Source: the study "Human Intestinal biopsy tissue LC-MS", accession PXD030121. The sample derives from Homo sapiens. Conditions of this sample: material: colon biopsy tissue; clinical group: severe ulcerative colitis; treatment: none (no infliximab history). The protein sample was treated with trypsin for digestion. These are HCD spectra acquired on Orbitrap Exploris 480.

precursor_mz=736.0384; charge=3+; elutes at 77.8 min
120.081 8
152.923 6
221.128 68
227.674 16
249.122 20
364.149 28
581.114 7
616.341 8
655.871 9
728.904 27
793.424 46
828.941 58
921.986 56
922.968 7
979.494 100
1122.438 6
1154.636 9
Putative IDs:
1. TFDWAEFRPIQQALAQER, highly likely
Theoretical neutral mass: 2205.0967 Da | Error: -1.5 ppm | Share of listed intensity explained: 87% | Bond coverage: 6 of 17 | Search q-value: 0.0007 | From protein: Myosin phosphatase Rho-interacting protein (MPRIP, Q6WCQ1) | Organism: Homo sapiens
Interpreted peaks: [(120.081, "immonium F"), (221.128, "a2"), (249.122, "b2"), (364.149, "b3"), (616.341, "y5"), (728.904, "y12++"), (793.424, "y13++"), (828.941, "y14++"), (921.986, "y15++"), (979.494, "y16++")]